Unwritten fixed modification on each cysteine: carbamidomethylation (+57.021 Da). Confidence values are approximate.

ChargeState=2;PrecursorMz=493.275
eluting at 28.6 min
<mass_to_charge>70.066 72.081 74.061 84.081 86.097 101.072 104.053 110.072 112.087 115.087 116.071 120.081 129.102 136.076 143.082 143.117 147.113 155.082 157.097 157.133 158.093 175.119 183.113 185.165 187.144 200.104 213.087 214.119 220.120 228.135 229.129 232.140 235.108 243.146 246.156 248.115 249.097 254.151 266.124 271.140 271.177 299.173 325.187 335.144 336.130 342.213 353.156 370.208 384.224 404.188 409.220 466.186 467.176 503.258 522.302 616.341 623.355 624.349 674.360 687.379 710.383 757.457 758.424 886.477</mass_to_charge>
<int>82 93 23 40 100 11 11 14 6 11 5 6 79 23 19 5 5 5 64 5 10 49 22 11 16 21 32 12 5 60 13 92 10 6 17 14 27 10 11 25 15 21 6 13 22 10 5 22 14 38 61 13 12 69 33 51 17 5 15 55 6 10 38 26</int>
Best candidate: VGAAALVGDGR
Confidence in the match: 99%
Modifications: none
Observed mass: 984.535 Da
What each peak is:
72.081	imm(V)
86.097	imm(L/I)
112.087	imm(R-NH3)
115.087	int. AA-CO
129.102	a2
143.082	int. AA
157.097	b2
158.093	y1-NH3
175.119	y1
200.104	int. GAA
214.119	int. AAA
228.135	b3
232.140	y2
271.140	int. GAAA
271.177	a4
299.173	b4
342.213	a5
370.208	b5
404.188	y4
503.258	y5
616.341	y6
687.379	y7
758.424	y8
886.477	y10
Probable second peptide in the scan: QHSMPDASTIYAR, 3+, precursor 492.90. Ions: y2 246.156, b2 266.124, b3 353.156, y3 409.220, y4 522.302, y5 623.355, y6 710.383

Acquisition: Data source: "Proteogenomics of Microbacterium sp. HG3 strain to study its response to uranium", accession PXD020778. The sample derives from Microbacterium sp. Recorded for this sample: strain: HG3. Enzymatic digestion was performed using trypsin. Mass spectrometer used: Q Exactive HF.